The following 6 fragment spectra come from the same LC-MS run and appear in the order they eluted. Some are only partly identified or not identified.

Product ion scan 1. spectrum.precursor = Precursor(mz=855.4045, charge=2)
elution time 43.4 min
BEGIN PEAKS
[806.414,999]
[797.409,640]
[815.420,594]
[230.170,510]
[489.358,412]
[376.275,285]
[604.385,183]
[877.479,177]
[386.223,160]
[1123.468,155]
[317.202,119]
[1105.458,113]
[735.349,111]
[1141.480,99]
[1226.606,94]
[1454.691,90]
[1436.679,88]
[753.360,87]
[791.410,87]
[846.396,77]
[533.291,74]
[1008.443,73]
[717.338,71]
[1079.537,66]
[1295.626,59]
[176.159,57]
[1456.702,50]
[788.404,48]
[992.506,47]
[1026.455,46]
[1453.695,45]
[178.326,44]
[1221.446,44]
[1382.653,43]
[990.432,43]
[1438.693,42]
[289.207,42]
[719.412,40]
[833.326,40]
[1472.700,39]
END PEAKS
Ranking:
1) [TMT6plex]-SSFSN[Deamidated]S[Phospho]ADDIK[TMT6plex]: likely
Measured neutral mass: 1708.794 Da
Identified fragments: {"precursor-H3PO4++": 806.414, "intact tag": 230.170, "y2": 489.358, "y1": 376.275, "y3": 604.385, "b2-H2O": 386.223, "b9-H3PO4": 1123.468, "b1": 317.202, "b5-H2O": 735.349, "b5": 753.360, "precursor-H2O++": 846.396, "b3-H2O": 533.291, "b8-H3PO4": 1008.443, "y10-H3PO4": 1295.626, "b9": 1221.446, "a1": 289.207, "y4": 719.412}

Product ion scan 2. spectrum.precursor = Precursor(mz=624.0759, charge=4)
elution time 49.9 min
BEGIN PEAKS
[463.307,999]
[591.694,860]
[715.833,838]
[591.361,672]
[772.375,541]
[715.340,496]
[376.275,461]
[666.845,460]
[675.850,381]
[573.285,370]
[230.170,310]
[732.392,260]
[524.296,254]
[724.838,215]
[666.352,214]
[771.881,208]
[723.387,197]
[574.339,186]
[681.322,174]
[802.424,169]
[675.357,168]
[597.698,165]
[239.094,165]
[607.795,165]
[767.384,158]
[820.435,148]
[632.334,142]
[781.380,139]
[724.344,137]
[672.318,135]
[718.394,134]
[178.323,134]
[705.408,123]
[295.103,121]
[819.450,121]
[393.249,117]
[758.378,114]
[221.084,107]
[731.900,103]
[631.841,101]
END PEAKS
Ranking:
1) [TMT6plex]-K[TMT6plex]ES[Phospho]FDSQ[Deamidated]SLINNQSK[TMT6plex]: likely
2) [TMT6plex]-K[TMT6plex]ES[Phospho]FDSQSLIN[Deamidated]NQSK[TMT6plex]: long shot
Organism: Mus musculus | Measured neutral mass: 2492.274 Da
Identified fragments under the best match: {"y2": 463.307, "b8-H2O++": 715.833, "y3": 591.361, "b9-H2O++": 772.375, "y1": 376.275, "b8-H3PO4++": 675.850, "b5++": 573.285, "intact tag": 230.170, "b5-H3PO4++": 524.296, "b8++": 724.838, "y10-NH3++": 666.352, "y3-NH3": 574.339, "b7++": 681.322, "y5-NH3": 802.424, "b6-H2O++": 607.795, "b7-H3PO4++": 632.334, "b9++": 781.380, "b7-H2O++": 672.318, "y4": 705.408, "y5": 819.450, "b3-H3PO4++": 393.249}

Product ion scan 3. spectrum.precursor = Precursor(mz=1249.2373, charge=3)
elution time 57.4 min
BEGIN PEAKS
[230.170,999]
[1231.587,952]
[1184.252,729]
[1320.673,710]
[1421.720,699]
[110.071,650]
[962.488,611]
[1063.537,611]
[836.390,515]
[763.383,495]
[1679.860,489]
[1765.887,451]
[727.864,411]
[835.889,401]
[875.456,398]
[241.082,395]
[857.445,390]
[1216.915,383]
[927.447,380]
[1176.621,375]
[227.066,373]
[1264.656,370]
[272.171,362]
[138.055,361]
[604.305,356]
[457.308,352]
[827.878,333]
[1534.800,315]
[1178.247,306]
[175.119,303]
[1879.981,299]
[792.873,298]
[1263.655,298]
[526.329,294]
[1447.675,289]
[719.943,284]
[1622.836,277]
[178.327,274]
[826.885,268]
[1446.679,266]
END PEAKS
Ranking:
1) [TMT6plex]-ARS[Phospho]SFDSSTAENHS[Phospho]LSGSLTGSLTGSTLSSASPR isolated at M+1: long shot
2) [TMT6plex]-ARS[Phospho]SFDS[Phospho]STAENHSLSGSLTGSLTGSTLSSASPR isolated at M+1: long shot
3) [TMT6plex]-ARS[Phospho]SFDSS[Phospho]TAENHSLSGSLTGSLTGSTLSSASPR isolated at M+1: long shot
4) [TMT6plex]-ARSS[Phospho]FDSSTAENHS[Phospho]LSGSLTGSLTGSTLSSASPR isolated at M+1: long shot
Positional isomers that this scan does not fully resolve.
Measured neutral mass: 3744.690 Da (M+1 peak)
Identified fragments under the best match: {"intact tag": 230.170, "y14": 1320.673, "y15": 1421.720, "immonium H": 110.071, "y10": 962.488, "y11": 1063.537, "y19": 1765.887, "b6-H3PO4": 875.456, "y12": 1176.621, "y13 iso1": 1264.656, "y2": 272.171, "y6": 604.305, "b2": 457.308, "y16": 1534.800, "y1": 175.119, "y13": 1263.655, "b3-H3PO4": 526.329}

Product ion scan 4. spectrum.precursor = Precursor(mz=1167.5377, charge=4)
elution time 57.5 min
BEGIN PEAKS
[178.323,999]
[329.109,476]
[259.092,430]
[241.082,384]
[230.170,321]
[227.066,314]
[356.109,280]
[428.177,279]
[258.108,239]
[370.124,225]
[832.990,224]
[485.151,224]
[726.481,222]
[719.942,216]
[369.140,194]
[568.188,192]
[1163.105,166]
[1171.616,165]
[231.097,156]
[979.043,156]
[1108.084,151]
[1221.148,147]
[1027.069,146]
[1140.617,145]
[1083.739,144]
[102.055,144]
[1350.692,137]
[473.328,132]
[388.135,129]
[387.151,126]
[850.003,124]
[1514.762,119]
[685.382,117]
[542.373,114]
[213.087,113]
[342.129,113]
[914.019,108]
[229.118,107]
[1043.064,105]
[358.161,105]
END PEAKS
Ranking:
1) [TMT6plex]-DEETEQVEEQYEEEEEAQEEEEVQEEEK[TMT6plex]PRPK[TMT6plex]: toss-up
Measured neutral mass: 4666.122 Da
Identified fragments: {"intact tag": 230.170, "y4": 726.481, "y15-NH3++": 1163.105, "y15++": 1171.616, "y5": 1083.739, "immonium E": 102.055, "y2": 473.328, "y5++": 542.373, "y11++": 914.019, "y13++": 1043.064}

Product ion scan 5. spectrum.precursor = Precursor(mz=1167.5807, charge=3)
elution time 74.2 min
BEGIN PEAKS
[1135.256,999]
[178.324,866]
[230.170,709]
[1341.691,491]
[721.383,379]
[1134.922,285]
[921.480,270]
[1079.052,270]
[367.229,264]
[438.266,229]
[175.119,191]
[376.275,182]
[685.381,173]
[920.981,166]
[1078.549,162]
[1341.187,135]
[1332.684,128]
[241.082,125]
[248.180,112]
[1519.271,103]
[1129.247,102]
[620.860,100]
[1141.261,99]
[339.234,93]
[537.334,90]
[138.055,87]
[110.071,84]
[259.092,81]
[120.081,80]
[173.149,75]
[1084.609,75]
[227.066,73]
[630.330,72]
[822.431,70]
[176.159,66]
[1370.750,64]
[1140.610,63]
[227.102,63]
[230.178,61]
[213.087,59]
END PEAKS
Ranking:
1) [TMT6plex]-HAVS[Phospho]DPSILDSLDLNEDEREVLINNINR isolated at M+1: very likely
Explained intensity: 52% | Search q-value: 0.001 | Organism: Mus musculus | Measured neutral mass: 3499.720 Da (M+1 peak)
Identified fragments: {"intact tag": 230.170, "y23++ iso1": 1341.691, "b5-H3PO4": 721.383, "y15++ iso1": 921.480, "y18++ iso1": 1079.052, "b1": 367.229, "b2": 438.266, "y1": 175.119, "y11++": 685.381, "y15++": 920.981, "y18++": 1078.549, "y23++": 1341.187, "y23-NH3++": 1332.684, "y10++": 620.860, "a1": 339.234, "b3": 537.334, "immonium H": 110.071, "y9": 1084.609, "y5": 630.330}

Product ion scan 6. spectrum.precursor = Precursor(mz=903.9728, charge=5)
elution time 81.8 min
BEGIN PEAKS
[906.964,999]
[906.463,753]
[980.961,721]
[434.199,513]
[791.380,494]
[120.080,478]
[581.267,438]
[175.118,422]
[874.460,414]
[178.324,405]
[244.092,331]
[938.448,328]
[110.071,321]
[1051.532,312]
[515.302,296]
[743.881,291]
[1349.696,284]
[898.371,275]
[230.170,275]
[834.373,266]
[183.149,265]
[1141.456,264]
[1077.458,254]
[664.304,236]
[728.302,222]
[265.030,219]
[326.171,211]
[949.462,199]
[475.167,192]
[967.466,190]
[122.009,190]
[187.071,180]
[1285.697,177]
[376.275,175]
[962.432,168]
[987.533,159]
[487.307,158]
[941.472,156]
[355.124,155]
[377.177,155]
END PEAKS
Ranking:
1) [TMT6plex]-EGVM[Oxidation]EFLLANHPLDC[Methylthio]PIC[Methylthio]DQGGEC[Methylthio]DLQDQSM[Dioxidation]MFGSDR: long shot
2) [TMT6plex]-EGVM[Oxidation]EFLLANHPLDC[Methylthio]PIC[Methylthio]DQGGEC[Methylthio]DLQDQSMM[Dioxidation]FGSDR: long shot
Positional isomers that this scan does not fully resolve.
Measured neutral mass: 4514.828 Da
Identified fragments under the best match: {"b14++ iso1": 906.964, "b14++": 906.463, "b15++": 980.961, "y4": 434.199, "b5": 791.380, "immonium F": 120.080, "y5": 581.267, "y1": 175.118, "int(DQ)": 244.092, "b6": 938.448, "immonium H": 110.071, "b7": 1051.532, "b3": 515.302, "b11++": 743.881, "b10": 1349.696, "intact tag": 230.170, "int(DC[Methylthio])": 265.030, "int(PLD)": 326.171, "int(PLDC[Methylthio])": 475.167, "int(GE)": 187.071, "b10-CH4SO": 1285.697, "b7-CH4SO": 987.533, "a3": 487.307, "y3": 377.177}

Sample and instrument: Biological source: Mus musculus. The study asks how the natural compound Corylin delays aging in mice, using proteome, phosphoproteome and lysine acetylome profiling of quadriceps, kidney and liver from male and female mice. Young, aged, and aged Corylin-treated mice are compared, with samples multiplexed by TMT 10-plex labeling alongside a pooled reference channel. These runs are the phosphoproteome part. Sample conditions: strain: C57BL/6J; material: quadriceps muscle; extract: TiO2 phosphopeptide enrichment (acetyl-lysine flow-through); sex: female; mixed groups: young, aged, aged + Corylin, pooled reference. Proteolysis was carried out with trypsin. Mass spectrometer used: Orbitrap Fusion Lumos.